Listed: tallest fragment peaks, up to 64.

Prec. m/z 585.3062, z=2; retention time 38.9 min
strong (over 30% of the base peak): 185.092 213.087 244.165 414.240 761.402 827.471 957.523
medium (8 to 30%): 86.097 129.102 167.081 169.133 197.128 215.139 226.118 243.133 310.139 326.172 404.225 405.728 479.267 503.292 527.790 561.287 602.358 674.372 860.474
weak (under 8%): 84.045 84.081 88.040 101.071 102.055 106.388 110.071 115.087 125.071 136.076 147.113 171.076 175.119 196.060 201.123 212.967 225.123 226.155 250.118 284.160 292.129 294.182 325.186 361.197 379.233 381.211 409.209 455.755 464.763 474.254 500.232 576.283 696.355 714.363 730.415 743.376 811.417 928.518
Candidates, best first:
#1 DPPVSLSTEPK | high
Modifications: none
Chemical formula: C51H84N12O19
Calculated mass: 1168.5976 Da
Bond coverage: 9 of 10
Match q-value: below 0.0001
From protein: Solute carrier family 23 member 1 (SLC23A1, A0AAA9TVF2)
Residues: 61-71
Organism: Bos taurus
Measured neutral mass: 1168.598 Da
Fragment matches: {"a2": 185.092, "y9": 957.523, "b2": 213.087, "y7": 761.402, "y2": 244.165, "int(PV-CO)": 169.133, "y10 2+": 527.790, "b3": 310.139, "y8": 860.474, "y9 2+": 479.267, "immonium L/I": 86.097, "int(PV)": 197.128, "y5": 561.287, "y1-H2O": 129.102, "y6": 674.372, "b3-H2O": 292.129, "immonium K-NH3": 84.081, "b4": 409.209, "y1": 147.113, "b7": 696.355, "a4": 381.211, "int(PVS)": 284.160, "immonium E": 102.055, "immonium E-H2O": 84.045, "int(SL)": 201.123, "y2-H2O": 226.155, "y4": 474.254, "a1": 88.040, "int(PPV)": 294.182}
Likely interfering peptide: ELTPQVVSAAR (2+, m/z 585.83): y1 175.119, b2 243.133, y4 404.225, y5 503.292, y6 602.358, y7 730.415, y8 827.471, y9 928.518

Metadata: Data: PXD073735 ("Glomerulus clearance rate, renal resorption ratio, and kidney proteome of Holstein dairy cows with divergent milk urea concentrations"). The specimen is from Bos taurus. The sample: strain: German Holstein; material: kidney cortex and medulla; medium: total mixed ration, 15% crude protein. The sample was digested using trypsin. The mass spectrometer used for acquisition was Q Exactive HF.